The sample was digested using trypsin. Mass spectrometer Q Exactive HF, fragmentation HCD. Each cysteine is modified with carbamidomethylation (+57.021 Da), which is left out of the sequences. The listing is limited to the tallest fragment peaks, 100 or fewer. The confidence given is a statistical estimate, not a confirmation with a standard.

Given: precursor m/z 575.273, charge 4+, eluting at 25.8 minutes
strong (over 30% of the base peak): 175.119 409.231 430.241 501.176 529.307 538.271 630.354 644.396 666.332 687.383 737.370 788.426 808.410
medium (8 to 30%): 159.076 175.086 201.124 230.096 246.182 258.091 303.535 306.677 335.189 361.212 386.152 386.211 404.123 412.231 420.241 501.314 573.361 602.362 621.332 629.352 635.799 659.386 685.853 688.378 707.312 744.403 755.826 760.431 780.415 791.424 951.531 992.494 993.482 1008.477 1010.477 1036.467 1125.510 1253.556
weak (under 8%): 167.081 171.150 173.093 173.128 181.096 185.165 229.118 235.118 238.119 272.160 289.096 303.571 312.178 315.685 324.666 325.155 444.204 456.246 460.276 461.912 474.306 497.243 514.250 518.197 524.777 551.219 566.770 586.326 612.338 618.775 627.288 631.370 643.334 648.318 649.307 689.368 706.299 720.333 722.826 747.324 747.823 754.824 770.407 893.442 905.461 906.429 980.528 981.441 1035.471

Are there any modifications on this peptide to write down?
Yes, namely oxidation on W13.

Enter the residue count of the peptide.
The peptide has 20 residues.

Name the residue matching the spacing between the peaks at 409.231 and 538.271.
Difference 129.040, in line with glutamate (E) (residue mass 129.043).

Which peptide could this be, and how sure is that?
RATTVTGTPCQDW[+15.9949]AAQEPHR (90%)

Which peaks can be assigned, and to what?
159.08 (internal TG), 173.09 (internal AT), 173.13 (internal TV-CO), 175.12 (y_1), 201.12 (internal TV), 230.10 (internal PC-CO), 235.12 (internal PH), 258.09 (internal PC), 289.10 (internal CQ), 306.68 (b_6-H2O++), 312.18 (y_2), 315.69 (b_6++), 324.67 (y_5-H2O++), 325.16 (y_5-NH3++), 335.19 (b_7-H2O++), 386.15 (internal PCQ), 404.12 (internal CQD), 409.23 (y_3), 412.23 (b_4-H2O), 430.24 (b_4), 501.18 (internal PCQD), 501.31 (a_5), 514.25 (b_10-H2O++), 529.31 (b_5), 538.27 (y_4), 602.36 (a_6), 612.34 (b_6-H2O), 618.78 (y_10-NH3++), 627.29 (y_10++), 630.35 (b_6), 635.80 (b_12-H2O++), 648.32 (y_5-H2O), 649.31 (y_5-NH3), 659.39 (a_7), 666.33 (y_5), 687.38 (b_7), 707.31 (y_11++), 720.33 (y_6-NH3), 737.37 (y_6), 747.32 (y_12-NH3++), 747.82 (y_12-NH3++ iso1), 755.83 (y_12++), 760.43 (a_8), 770.41 (b_8-H2O), 788.43 (b_8), 808.41 (y_7), 1010.48 (y_8), 1125.51 (y_9), 1253.56 (y_10)

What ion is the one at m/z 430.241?
The ion observed at m/z 430.241 is b_4. It represents the first 4 residues (RATT), charge 1+.

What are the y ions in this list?
y1, y2, y3, y4, y5, y6, y7, y8, y9, y10, y11 and y12.

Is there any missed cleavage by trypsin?
1: after R1.

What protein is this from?
Plasminogen (PLG, P00747), residues 493 to 512.